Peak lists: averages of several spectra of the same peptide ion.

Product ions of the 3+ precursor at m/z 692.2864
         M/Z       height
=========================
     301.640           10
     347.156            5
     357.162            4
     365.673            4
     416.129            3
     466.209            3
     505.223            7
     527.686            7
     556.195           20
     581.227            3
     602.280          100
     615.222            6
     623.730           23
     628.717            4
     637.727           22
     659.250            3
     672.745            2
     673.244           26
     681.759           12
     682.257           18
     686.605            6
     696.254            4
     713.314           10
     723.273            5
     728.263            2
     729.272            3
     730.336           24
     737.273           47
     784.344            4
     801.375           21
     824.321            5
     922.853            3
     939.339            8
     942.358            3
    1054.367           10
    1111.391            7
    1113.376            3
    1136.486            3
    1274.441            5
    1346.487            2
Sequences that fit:
1. RHGDDDQDDGYAQPTGN[Deamidated]GR (confidence 99%)
Mods: deamidation on N17 | Backbone bonds with an ion: 12 of 18
Identified fragments:
602.280 → y6
737.273 → b13(2+)
673.244 → b12(2+)
730.336 → y7
637.727 → b11(2+)
801.375 → y8
556.195 → b10(2+)
682.257 → y13-NH3(2+) isotope
681.759 → y13-NH3(2+)
301.640 → y6(2+)
713.314 → y7-NH3
1054.367 → b9
939.339 → b8
1111.391 → b10
527.686 → b9(2+)
505.223 → y5
686.605 → p-NH3(3+)
824.321 → b7
347.156 → y3
1274.441 → b11
696.254 → b6
784.344 → y8-NH3
357.162 → y7-NH3(2+)
628.717 → b11-H2O(2+)
365.673 → y7(2+)
1136.486 → y11
416.129 → internal QDDG
466.209 → b4
581.227 → b5
942.358 → b18-NH3(2+)
728.263 → b13-H2O(2+)

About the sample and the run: Origin (species): Zea mays. Fragmentation was done with CID.